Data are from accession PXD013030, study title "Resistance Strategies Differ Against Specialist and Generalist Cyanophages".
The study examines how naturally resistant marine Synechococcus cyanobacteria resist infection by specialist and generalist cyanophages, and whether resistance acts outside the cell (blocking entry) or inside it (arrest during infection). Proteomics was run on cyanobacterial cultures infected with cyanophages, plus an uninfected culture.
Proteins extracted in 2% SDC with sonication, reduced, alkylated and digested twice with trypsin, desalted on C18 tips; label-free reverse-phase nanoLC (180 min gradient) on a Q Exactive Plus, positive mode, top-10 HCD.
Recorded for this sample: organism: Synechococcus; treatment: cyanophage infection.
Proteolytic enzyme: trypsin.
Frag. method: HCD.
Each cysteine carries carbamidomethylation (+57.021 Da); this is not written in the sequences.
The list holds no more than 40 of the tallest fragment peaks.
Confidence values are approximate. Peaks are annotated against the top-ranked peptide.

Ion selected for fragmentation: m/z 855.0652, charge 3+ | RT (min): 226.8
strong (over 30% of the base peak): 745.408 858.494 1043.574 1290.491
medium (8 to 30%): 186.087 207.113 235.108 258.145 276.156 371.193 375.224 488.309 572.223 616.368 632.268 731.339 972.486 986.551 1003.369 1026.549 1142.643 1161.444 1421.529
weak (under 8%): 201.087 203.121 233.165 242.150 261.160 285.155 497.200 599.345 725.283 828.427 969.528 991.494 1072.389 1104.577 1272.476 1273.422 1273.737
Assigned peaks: y2 +EK (276.156), y3 +V (375.224), y4 +L (488.309), y5 +Q (616.368), y6 +E (745.408), y7 +L (858.494), y8 +Q (986.551), y9 +G (1043.574), y10 +V (1142.643), b2 +YA (235.108), b4 +FD (497.200), b7 +GGN (725.283), b9 +YD (1003.369), b11 +SA (1161.444), b12 +E (1290.491), b13 +M (1421.529), y2-H2O (258.145), y5-NH3 (599.345), y8-NH3 (969.528), y9-NH3 (1026.549), b12-H2O (1272.476), a2 (207.113), int. GQ (186.087), int. AE (201.087), int. QL (242.150), int. VGQ (285.155), int. QLE (371.193)
Peptide candidates:
#1 YAFDGGNYDSAEMVGQLEQLVEK (prob. 99%)
PTMs: none
Elemental formula: C112H167N27O40S
Calculated mass: 2562.1584 Da
Precursor error: +6.0 ppm
Share of listed intensity explained: 81%
Neutral mass: 2562.174 Da